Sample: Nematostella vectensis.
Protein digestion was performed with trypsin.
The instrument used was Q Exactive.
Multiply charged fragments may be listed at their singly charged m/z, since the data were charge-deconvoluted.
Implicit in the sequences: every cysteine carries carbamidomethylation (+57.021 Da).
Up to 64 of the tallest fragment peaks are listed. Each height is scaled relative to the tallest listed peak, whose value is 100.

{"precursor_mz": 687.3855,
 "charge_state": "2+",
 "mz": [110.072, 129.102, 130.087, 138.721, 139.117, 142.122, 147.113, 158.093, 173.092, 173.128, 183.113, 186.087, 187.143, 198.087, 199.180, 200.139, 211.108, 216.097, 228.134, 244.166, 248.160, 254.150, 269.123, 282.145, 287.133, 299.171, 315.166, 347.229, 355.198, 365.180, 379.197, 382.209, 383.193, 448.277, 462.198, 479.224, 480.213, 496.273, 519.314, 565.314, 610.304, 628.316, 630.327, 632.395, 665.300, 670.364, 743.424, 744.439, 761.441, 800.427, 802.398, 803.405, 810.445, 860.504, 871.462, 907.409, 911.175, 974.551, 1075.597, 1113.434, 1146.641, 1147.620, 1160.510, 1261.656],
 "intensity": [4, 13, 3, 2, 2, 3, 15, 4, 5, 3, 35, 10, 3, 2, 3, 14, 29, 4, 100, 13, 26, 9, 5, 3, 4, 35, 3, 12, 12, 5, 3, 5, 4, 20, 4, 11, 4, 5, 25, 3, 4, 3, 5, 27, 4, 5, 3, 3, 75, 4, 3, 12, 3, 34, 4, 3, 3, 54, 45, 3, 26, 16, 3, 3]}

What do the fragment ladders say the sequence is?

The precursor sits at m/z 687.3855 with charge 2+, so the neutral mass is 1372.756 Da.

Start at 19.018 (water plus a proton) and follow the y series from the C-terminus:
y1 147.113: +128.095 = K
y2 248.160: +101.047 = T
y3 347.229: +99.069 = V
y4 448.277: +101.048 = T
y5 519.314: +71.037 = A
y6 632.395: +113.081 = L/I
y7 761.441: +129.046 = E
y8 860.504: +99.063 = V
y9 974.551: +114.047 = N
y10 1075.597: +101.046 = T
y11 1146.641: +71.044 = A
From the final y ion to the full peptide (MH+): 227.12 = a mass that would fit A + R, or L/I + N, or Q + V

From a start of one proton (1.007), the b ions read from the N-terminal end:
b2 228.134: +227.127 = a mass that would fit A + R, or L/I + N, or Q + V
b3 299.171: +71.037 = A

Reading, N- to C-terminus: [227.127 Da]ATNVELATVTK (unresolved stretches are given as masses). Any L could be I.

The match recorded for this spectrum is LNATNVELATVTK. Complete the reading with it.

The gap of 227.127 is LN, calculated 227.127.
The peptide's calculated mass is 1372.756 Da.

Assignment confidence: firm, 99%
Peak labels:
mz,ion
129.102,y1-H2O
130.087,y1-NH3
147.113,y1
158.093,int. NA-CO
173.092,int. AT
186.087,int. NA
198.087,int. TN-H2O
200.139,a2
211.108,b2-NH3
216.097,int. TN
228.134,b2
248.160,y2
269.123,int. NAT-H2O
282.145,b3-NH3
287.133,int. NAT
299.171,b3
315.166,int. TNV
347.229,y3
382.209,b4-H2O
383.193,b4-NH3
448.277,y4
519.314,y5
565.314,y11-NH3^2+
632.395,y6
743.424,y7-H2O
761.441,y7
860.504,y8
974.551,y9
1075.597,y10
1146.641,y11